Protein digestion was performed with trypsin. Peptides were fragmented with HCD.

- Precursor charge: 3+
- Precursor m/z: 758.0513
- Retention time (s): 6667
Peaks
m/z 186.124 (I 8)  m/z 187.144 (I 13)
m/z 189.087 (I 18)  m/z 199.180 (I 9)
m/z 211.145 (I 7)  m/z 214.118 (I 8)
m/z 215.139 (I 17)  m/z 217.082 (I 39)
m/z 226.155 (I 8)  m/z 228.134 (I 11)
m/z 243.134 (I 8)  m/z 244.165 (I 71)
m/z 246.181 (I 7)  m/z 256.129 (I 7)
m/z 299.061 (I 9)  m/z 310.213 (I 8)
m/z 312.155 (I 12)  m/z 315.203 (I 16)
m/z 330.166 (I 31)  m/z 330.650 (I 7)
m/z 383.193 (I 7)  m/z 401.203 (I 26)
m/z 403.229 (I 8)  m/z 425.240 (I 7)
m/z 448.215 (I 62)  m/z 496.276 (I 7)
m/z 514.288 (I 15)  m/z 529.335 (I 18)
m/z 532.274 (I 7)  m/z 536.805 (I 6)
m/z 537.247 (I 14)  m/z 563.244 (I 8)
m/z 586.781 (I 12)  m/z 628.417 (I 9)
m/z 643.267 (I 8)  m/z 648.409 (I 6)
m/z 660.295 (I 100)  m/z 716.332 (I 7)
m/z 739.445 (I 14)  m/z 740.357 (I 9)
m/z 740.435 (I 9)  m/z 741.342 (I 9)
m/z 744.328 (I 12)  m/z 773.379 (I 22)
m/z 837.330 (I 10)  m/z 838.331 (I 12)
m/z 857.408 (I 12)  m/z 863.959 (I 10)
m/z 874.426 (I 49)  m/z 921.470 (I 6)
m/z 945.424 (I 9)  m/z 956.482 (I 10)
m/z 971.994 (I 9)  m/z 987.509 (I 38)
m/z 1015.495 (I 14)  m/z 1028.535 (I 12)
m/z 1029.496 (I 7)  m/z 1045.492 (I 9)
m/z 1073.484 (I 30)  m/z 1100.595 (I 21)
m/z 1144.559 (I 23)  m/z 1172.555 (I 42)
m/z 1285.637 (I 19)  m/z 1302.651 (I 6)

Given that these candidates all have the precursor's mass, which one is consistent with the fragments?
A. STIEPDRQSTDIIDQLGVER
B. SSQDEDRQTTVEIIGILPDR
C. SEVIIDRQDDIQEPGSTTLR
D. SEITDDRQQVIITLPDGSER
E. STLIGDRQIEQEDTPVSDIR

D

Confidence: very high, 99%
Identified fragments:
187.144	int. IT-CO
189.087	a2
211.145	int. LP
215.139	int. IT
217.082	b2
228.134	int. QV
243.134	int. EI
312.155	b3-H2O
330.166	b3
330.650	y6^2
383.193	int. LPDG
448.215	y4
537.247	b9^2
563.244	y5
586.781	b10^2
660.295	y6
773.379	y7
863.959	y15^2
874.426	y8
921.470	y16^2
945.424	b8
971.994	y17^2
987.509	y9
1028.535	y18^2
1045.492	a9
1073.484	b9
1100.595	y10
1144.559	a10
1172.555	b10
1285.637	b11